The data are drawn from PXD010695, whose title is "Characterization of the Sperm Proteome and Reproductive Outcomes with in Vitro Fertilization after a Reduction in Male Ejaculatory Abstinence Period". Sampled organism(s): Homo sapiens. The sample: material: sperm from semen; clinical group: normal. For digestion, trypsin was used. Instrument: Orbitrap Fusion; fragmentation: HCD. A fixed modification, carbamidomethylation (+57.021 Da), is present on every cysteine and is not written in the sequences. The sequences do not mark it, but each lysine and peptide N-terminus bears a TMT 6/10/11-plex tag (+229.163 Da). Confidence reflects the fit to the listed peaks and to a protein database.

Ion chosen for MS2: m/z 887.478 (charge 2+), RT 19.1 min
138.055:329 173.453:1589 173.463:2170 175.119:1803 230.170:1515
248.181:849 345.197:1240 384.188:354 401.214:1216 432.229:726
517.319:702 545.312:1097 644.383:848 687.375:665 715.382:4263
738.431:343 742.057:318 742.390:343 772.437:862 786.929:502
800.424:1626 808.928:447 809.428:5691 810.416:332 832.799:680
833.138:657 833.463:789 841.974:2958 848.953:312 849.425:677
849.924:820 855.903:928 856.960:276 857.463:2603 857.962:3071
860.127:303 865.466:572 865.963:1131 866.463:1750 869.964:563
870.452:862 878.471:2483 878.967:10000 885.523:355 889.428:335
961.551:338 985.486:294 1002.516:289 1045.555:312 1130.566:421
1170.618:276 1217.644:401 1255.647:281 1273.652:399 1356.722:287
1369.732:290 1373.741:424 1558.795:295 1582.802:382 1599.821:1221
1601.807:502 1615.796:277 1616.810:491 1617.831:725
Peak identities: [(175.119, "y1+"), (230.170, "whole tag"), (345.197, "b1+"), (384.188, "y3-NH3+"), (401.214, "y3+"), (432.229, "b2+"), (517.319, "a3+"), (545.312, "b3+"), (644.383, "b4+"), (687.375, "b10++"), (715.382, "y12++"), (772.437, "b5+"), (800.424, "b12++"), (878.471, "prec-H2O++"), (878.967, "prec-NH3++"), (885.523, "b6+"), (889.428, "y7+"), (985.486, "y8-NH3+"), (1002.516, "y8+"), (1045.555, "b7+"), (1130.566, "y9+"), (1217.644, "b9+"), (1356.722, "b10-NH3+"), (1373.741, "b10+"), (1582.802, "b12-NH3+")]
Call: DSIVQLCTARPER
Est. probability: 99%
Modifications: only the fixed ones
Chemical formula: C71[13C]4H129N22[15N]O24S
Calculated monoisotopic mass: 1772.9406 Da
Matched intensity: 47%
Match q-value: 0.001
From protein: cAMP-dependent protein kinase type I-alpha regulatory subunit (PRKAR1A, P10644)
Protein positions: 33-45
Taxon: Homo sapiens
Precursor neutral mass: 1772.941 Da